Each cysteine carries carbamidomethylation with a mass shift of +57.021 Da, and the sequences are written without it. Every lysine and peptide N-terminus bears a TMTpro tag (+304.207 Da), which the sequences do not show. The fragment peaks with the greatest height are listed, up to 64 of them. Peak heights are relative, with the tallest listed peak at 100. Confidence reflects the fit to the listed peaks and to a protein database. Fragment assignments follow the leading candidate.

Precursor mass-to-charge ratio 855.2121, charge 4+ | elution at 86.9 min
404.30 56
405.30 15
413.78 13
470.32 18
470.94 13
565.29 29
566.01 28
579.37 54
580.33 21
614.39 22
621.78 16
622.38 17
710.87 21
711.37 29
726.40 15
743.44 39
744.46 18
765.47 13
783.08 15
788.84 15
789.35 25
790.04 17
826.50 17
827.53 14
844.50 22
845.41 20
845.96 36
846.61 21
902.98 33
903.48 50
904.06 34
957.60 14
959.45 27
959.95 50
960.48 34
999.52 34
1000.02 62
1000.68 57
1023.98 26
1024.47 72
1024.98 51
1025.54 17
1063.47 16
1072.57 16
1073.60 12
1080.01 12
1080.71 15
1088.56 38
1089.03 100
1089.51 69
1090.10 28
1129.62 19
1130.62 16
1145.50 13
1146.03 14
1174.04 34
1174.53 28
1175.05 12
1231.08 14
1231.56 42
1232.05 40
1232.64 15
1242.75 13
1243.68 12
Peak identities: 579.37 y5 | 765.47 y7 +SV | 710.87 y14^2 | 789.35 y15^2 +R | 845.96 y16^2 +I | 902.98 y17^2 +D | 959.95 y18^2 +I | 1024.47 y19^2 +E | 1089.03 y20^2 +E | 1145.50 y21^2 +L | 1174.04 y22^2 +G | 783.08 y22^3 | 1231.56 y23^2 +D | 404.30 b1 +V | 614.39 b3 +PL | 743.44 b4 +E | 844.50 b5 +T | 957.60 b6 +L | 1072.57 b7 +D | 1129.62 b8 +G | 1242.75 b9 +L | 1000.02 b15^2 | 826.50 b5-18 | 405.30 b1 M+1 | 580.33 y5 M+1 | 744.46 b4 M+1 | 1073.60 b7 M+1 | 1130.62 b8 M+1 | 1243.68 b9 M+1
Assignment: VPLETLDGLEEIDIRPGTQSGQSVPLHGR
Posterior probability: 99%
Mods: only the fixed ones | Chemical formula: C142[13C]7H246N40[15N]2O49 | Calculated mass: 3416.8224 Da | Share of listed intensity explained: 50% | Protein match: Chaperone protein DnaJ (dnaJ, A0A291Q876) | Organism: Streptomyces formicae | Precursor neutral mass: 3416.819 Da

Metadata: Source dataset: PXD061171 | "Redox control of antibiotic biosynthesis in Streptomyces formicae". The biological source of the sample is Streptomyces formicae. Sample details: material: whole-cell biomass; medium: SFM agar; time: 5 days growth. The sample was digested using trypsin. Precursors were fragmented using CID; instrument: Orbitrap Eclipse. Low-resolution MS/MS; allow 0.5 m/z on fragment masses.